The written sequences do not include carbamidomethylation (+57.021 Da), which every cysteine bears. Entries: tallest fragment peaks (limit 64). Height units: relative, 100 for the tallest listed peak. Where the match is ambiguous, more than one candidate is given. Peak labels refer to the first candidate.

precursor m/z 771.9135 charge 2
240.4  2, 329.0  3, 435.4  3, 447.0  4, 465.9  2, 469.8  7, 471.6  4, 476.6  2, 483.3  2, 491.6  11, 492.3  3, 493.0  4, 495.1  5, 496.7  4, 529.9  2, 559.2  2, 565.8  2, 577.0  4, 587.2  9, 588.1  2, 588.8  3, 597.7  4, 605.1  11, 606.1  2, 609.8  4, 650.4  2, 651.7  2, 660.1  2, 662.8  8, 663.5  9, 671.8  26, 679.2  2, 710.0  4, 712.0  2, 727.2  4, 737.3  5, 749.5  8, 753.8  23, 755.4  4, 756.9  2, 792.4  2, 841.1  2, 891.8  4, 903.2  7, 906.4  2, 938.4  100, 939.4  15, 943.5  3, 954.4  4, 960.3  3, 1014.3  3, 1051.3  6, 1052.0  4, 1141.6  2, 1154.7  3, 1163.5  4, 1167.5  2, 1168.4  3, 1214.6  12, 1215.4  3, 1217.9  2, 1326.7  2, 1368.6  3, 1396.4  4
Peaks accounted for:
m/z 938.4: y8
m/z 1214.6: y10 +YI
m/z 671.8: y11 2+ +Q
m/z 329.0: b3 +TVQ
m/z 492.3: b4 +Y
m/z 1154.7: b10
m/z 1368.6: a12
m/z 587.2: b5-H2O or y5-H2O
m/z 605.1: y5 or b5
m/z 939.4: y8 isotope
m/z 1215.4: y10 isotope
Candidates, best first:
* TVQYIPHVTDEIK (confidence 99%)
Modified residues: none
Mass error: +2.3 ppm
Explained intensity: 47%
Backbone bonds with an ion: 5 of 12
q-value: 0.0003
From protein: CTP synthase (pyrG, B2ULX0)
Precursor neutral mass: 1541.812 Da
Order not shown by the fragments: T1-V2, P6-D10, E11-K13

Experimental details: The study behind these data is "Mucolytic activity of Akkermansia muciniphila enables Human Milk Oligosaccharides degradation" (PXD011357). The sample was taken from Akkermansia muciniphila ATCC BAA-835. The sample: strain: Muc T (ATCC BAA-835); material: cells; genotype: wild type; medium: basal medium with 0.5% purified mucin; time: 15 h. The protease here was trypsin. Spectra were recorded on LTQ Orbitrap using CID fragmentation. MS2 resolution: low (0.5 m/z tolerance).